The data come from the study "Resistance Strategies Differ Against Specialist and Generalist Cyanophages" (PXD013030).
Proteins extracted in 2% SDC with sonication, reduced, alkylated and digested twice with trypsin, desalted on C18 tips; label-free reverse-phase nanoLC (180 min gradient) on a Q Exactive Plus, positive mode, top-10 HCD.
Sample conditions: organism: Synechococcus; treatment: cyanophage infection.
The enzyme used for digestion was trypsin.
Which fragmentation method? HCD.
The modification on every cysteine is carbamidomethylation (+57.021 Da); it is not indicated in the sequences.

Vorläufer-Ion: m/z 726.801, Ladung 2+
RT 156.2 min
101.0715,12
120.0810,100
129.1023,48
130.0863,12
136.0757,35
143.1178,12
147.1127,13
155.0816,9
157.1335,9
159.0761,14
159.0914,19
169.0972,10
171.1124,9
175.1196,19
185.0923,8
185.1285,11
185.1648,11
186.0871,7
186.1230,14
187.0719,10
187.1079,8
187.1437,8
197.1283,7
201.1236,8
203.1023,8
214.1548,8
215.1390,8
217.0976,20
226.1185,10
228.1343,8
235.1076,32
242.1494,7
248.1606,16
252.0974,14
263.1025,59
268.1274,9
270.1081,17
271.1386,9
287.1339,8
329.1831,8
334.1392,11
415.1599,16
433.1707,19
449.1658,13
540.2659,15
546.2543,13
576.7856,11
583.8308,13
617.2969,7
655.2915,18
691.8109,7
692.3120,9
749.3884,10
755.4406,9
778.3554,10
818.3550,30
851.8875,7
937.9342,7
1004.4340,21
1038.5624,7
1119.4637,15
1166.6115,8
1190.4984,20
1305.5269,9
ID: FDADWYDYETK, 99%
Formula: C68H85N13O23
Monoisotopic mass: 1451.5881 Da
Matched intensity: 53%
Bond coverage: 9 of 10
Neutral mass: 1451.587 Da
Peaks accounted for: imm(F) (120.0810), y1-H2O (129.1023), y1-NH3 (130.0863), imm(Y) (136.0757), y1 (147.1127), internal DA-CO (159.0761), imm(W) (159.0914), internal DA (187.0719), a2 (235.1076), y2 (248.1606), b2 (263.1025), b3 (334.1392), b4 (449.1658), y4 (540.2659), y5 (655.2915), y6 (818.3550), y7 (1004.4340), y8 (1119.4637), y9 (1190.4984), y10 (1305.5269)